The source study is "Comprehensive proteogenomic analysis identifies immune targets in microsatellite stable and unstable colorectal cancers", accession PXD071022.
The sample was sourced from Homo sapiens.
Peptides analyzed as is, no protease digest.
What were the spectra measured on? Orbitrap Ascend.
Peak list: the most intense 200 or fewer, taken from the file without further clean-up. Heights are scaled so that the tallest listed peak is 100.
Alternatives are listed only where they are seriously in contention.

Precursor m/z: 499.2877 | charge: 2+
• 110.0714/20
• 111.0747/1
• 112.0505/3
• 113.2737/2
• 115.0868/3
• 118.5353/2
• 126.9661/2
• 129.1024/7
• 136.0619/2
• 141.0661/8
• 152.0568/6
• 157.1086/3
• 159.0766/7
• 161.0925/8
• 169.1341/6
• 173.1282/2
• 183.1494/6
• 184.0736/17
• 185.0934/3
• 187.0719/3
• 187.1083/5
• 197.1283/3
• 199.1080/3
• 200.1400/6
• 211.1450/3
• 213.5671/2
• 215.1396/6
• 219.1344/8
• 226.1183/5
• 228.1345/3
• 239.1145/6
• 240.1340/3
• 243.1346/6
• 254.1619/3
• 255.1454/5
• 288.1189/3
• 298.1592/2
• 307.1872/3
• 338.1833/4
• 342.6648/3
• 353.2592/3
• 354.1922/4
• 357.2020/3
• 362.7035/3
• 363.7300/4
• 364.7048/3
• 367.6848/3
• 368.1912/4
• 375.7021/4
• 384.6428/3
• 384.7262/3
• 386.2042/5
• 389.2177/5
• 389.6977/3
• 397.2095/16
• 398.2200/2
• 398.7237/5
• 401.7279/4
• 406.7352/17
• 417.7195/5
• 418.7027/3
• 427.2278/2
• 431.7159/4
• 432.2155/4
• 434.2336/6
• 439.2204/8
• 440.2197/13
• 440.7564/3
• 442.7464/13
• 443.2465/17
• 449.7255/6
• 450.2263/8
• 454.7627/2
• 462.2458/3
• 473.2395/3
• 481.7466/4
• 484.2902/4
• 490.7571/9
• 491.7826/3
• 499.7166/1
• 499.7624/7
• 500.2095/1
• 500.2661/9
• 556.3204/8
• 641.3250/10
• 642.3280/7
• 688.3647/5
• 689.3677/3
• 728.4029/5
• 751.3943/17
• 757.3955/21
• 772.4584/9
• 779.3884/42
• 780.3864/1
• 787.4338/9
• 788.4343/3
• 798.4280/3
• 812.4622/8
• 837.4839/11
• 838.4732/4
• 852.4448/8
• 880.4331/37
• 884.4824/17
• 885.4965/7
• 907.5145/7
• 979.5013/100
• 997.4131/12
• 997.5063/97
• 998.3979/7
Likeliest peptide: IPVKSSPQAA 90%
Chemical formula: C44H76N12O14; Precursor error: +0.5 ppm; Share of listed intensity explained: 11%; Backbone bonds with an ion: 7 of 9; Measured neutral mass: 996.561 Da; Order not fixed by the main ion series: K4-S5, P7-Q8
Fragment matches: y9 at 884.4824; y9²⁺ at 442.7464; b8 at 837.4839; y8 at 787.4338; y2 at 161.0925; a2 at 183.1494; y9-NH3²⁺ at 434.2336; y7 at 688.3647; y4 at 386.2042; y4-H2O at 368.1912; b2 at 211.1450; y7 iso1 at 689.3677; y5 at 473.2395; y8 iso1 at 788.4343; b9²⁺ at 454.7627